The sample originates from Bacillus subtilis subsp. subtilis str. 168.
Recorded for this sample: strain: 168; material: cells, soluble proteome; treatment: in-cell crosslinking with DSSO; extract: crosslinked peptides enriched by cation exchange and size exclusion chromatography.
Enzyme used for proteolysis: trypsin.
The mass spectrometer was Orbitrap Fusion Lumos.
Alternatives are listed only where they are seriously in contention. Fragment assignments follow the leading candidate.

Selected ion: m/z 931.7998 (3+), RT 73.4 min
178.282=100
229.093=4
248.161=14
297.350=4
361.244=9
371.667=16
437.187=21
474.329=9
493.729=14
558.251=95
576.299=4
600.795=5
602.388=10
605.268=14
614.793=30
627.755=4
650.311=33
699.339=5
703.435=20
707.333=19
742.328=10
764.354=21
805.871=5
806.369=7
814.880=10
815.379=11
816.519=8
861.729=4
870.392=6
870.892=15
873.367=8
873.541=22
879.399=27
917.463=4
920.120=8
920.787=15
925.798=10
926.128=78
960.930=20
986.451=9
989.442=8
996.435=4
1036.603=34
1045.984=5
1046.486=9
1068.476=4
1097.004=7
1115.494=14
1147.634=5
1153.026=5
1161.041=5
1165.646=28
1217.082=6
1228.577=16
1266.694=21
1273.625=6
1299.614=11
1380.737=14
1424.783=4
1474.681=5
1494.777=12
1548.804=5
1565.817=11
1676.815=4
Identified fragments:
b9++	558.25
prec-NH3+++	926.13
y10	1036.60
b11++	650.31
b10++	614.79
y11	1165.65
b15++	879.40
y9	873.54
b7++	437.19
y12	1266.69
b13++	764.35
y7	703.44
b16++	960.93
b12++	707.33
b10	1228.58
b6++	371.67
b15-NH3++	870.89
y13	1380.74
b5	605.27
b8++	493.73
y2	248.16
b9	1115.49
y14	1494.78
y15	1565.82
b14++ iso1	815.38
b11	1299.61
b6	742.33
y6	602.39
prec-H2O+++	925.80
b14++	814.88
b8	986.45
y4	474.33
b18++ iso1	1046.49
y3	361.24
y8	816.52
b17++	989.44
b7	873.37
b14-NH3++	806.37
b22++	1217.08
b15-H2O++	870.39
b23++	1273.63
b18++	1045.98
b14-H2O++	805.87
y15-NH3	1548.80
y11-H2O	1147.63
internal NN	229.09
Candidate sequences: {"ARDFDHMLEIANNTEYGLTGALLTK": "99%"}
Mods: none
Chemical formula: C122H193N33O40S
Share of listed intensity explained: 80%
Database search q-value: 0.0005
Source protein: 1-pyrroline-5-carboxylate dehydrogenase (rocA, P39634)
Location: 427-451
Species: Bacillus subtilis
Measured neutral mass: 2792.378 Da
Residues whose order the peaks leave open: A1-D5, G20-A21, T24-K25